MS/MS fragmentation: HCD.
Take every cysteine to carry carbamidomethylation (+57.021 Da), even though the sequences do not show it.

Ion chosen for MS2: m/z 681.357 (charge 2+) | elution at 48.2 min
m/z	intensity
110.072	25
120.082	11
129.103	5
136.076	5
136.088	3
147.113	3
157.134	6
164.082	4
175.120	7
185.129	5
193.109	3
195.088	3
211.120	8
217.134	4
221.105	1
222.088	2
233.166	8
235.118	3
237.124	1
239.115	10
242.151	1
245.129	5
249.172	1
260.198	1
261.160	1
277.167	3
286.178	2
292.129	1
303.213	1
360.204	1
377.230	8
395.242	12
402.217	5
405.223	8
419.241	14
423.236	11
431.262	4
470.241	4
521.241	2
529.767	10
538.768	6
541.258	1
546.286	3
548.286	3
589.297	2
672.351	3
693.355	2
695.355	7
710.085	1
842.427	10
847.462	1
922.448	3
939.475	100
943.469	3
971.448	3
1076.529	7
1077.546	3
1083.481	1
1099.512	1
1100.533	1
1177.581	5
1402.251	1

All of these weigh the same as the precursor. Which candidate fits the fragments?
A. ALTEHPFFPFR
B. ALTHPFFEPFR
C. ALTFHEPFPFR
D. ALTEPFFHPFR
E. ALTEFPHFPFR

Candidate B, ALTHPFFEPFR. Matched b and y ions: 9 for A, 15 for B, 9 for C, 9 for D and 9 for E.

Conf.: 99%
Matched peaks: 939.475 is y7, 110.072 is Imm-H, 419.241 is y3, 395.242 is a4, 120.082 is Imm-F, 423.236 is b4, 529.767 is y8-H2O 2+, 239.115 is internal TH, 842.427 is y6, 405.223 is b4-H2O, 211.120 is internal TH-CO, 695.355 is y5, 175.120 is y1, 1076.529 is y8, 538.768 is y8 2+, 157.134 is a2, 1177.581 is y9, 402.217 is y3-NH3, 245.129 is internal PF, 185.129 is b2, 470.241 is y7 2+, 217.134 is internal PF-CO, 922.448 is y7-NH3, 235.118 is internal HP, 548.286 is y4, 672.351 is precursor-H2O 2+, 943.469 is b8, 521.241 is internal PFFE, 589.297 is y9 2+, 286.178 is b3, 221.105 is internal TH-H2O